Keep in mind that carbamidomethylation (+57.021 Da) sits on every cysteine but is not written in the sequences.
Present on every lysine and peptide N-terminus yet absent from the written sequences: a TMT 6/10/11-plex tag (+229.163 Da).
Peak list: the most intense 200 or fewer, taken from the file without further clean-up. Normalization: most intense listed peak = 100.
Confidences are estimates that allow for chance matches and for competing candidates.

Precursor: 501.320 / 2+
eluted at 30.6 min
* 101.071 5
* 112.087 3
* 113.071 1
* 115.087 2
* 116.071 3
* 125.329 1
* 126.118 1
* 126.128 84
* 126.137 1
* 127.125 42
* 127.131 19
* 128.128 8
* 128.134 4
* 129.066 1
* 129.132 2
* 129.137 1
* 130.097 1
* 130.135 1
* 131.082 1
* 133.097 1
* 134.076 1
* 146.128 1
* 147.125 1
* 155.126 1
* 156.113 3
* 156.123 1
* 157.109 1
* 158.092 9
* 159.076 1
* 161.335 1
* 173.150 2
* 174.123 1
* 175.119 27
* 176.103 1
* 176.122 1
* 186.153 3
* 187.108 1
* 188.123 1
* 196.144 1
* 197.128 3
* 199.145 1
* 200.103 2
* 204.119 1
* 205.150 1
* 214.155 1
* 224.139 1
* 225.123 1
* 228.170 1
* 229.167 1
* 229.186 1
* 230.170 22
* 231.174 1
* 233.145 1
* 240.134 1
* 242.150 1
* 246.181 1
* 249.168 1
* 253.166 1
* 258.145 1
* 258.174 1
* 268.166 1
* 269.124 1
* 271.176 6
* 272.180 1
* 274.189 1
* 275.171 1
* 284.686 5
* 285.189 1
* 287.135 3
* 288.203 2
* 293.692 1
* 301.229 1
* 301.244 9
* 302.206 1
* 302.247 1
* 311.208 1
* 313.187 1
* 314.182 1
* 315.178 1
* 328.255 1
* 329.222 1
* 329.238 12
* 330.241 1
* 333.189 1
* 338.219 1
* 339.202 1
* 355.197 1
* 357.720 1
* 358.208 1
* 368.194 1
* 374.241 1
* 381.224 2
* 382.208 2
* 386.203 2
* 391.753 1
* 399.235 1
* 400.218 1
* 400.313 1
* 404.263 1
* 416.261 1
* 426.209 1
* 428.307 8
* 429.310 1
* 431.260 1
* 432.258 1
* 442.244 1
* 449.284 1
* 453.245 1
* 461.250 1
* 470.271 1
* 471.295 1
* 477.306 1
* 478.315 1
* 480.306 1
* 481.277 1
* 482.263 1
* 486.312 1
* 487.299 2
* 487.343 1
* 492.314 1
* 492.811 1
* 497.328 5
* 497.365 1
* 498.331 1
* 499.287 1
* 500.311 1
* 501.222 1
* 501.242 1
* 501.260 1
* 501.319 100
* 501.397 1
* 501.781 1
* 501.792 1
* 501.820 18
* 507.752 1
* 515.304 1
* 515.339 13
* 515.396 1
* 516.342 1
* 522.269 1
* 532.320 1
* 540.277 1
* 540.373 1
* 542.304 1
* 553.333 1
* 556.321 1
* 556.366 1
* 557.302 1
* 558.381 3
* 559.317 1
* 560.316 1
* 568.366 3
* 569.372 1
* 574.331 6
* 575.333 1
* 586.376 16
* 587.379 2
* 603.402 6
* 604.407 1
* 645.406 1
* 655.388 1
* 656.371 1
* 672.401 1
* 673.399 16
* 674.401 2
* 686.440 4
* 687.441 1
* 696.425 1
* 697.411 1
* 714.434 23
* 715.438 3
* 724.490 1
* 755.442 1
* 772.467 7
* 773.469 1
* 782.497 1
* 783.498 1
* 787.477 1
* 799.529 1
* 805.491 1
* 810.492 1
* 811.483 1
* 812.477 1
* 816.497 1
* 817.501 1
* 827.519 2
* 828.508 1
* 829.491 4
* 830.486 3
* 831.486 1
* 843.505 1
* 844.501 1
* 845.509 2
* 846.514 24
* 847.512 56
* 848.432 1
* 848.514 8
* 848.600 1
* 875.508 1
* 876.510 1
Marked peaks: 175.119: y1 +R, 288.203: y2 +I, 416.261: y3 +Q, 487.299: y4 +A, 574.331: y5 +S, 673.399: y6 +V, 329.238: b1 +V, 428.307: b2 +V, 515.339: b3 +S, 586.376: b4 +A, 714.434: b5 +Q, 827.519: b6 +I, 157.109: y1-H2O, 158.092: y1-NH3, 271.176: y2-NH3, 399.235: y3-NH3, 470.271: y4-NH3, 556.321: y5-H2O, 557.302: y5-NH3, 655.388: y6-H2O, 656.371: y6-NH3, 497.328: b3-H2O, 568.366: b4-H2O, 696.425: b5-H2O, 697.411: b5-NH3, 810.492: b6-NH3, 301.244: a1, 400.313: a2, 487.343: a3, 558.381: a4, 686.440: a5, 799.529: a6, 492.314: prec-H2O++, 501.319: prec++, 131.082: internal SA-CO, 159.076: internal SA, 187.108: internal VS, 200.103: internal AQ, 214.155: internal QI-CO, 240.134: internal VSA-H2O, 242.150: internal QI, 258.145: internal VSA, 269.124: internal SAQ-H2O, 287.135: internal SAQ, 313.187: internal AQI, 386.203: internal VSAQ, 400.218: internal SAQI, 101.071: immonium Q, 112.087: immonium R-NH3, 230.170: whole tag, 126.118: reporter ion, 126.128: reporter ion, 127.125: reporter ion, 127.131: reporter ion, 128.128: reporter ion, 128.134: reporter ion, 129.132: reporter ion, 129.137: reporter ion, 130.135: reporter ion, 176.122: y1 isotope, 231.174: whole tag isotope, 272.180: y2-NH3 isotope, 302.247: a1 isotope, 330.241: b1 isotope, 429.310: b2 isotope, 492.811: prec-H2O++ isotope, 498.331: b3-H2O isotope, 516.342: b3 isotope, 569.372: b4-H2O isotope, 575.333: y5 isotope, 587.379: b4 isotope, 674.401: y6 isotope, 687.441: a5 isotope, 715.438: b5 isotope
Top candidate: VVSAQIR
ID confidence: confident
Modified residues: only the fixed ones
Chemical formula: C41[13C]4H81N12[15N]O12
Calculated mass: 1000.6232 Da
Explained intensity: 71%
Bond coverage: 6 of 6
Source protein: C-1-tetrahydrofolate synthase, cytoplasmic (Mthfd1, P27653)
Species: Rattus norvegicus

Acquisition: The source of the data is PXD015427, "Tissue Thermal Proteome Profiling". The sample derives from Rattus norvegicus. Heated tissue or blood lysates processed with modified SP3, trypsin digestion, TMT10 labelling; shotgun LC-MS/MS on Q Exactive and Orbitrap Fusion Lumos. Enzymatic digestion was performed using trypsin. Fragmentation technique: HCD.